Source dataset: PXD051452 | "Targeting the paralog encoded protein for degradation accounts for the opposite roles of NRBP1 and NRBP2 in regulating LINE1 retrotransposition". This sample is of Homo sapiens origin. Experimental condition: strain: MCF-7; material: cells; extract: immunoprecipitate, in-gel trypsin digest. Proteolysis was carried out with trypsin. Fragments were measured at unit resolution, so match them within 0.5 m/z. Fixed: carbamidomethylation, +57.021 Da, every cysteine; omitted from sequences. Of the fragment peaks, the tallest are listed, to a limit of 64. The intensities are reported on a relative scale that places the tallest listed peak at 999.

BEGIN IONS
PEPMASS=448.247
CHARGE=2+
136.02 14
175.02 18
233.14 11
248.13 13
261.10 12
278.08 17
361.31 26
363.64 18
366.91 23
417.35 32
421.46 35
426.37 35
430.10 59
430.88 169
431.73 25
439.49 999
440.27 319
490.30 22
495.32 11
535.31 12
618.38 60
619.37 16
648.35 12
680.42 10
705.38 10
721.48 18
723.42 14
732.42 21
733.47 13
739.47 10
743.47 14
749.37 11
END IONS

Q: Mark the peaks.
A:
ion	m/z
y3	361.31
y4	490.30
y5	618.38
y6++	366.91
b4	535.31
b5	648.35
parent-H2O++	439.49
y5 iso1	619.37

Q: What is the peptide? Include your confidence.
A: YNKELTK (confidence 99%)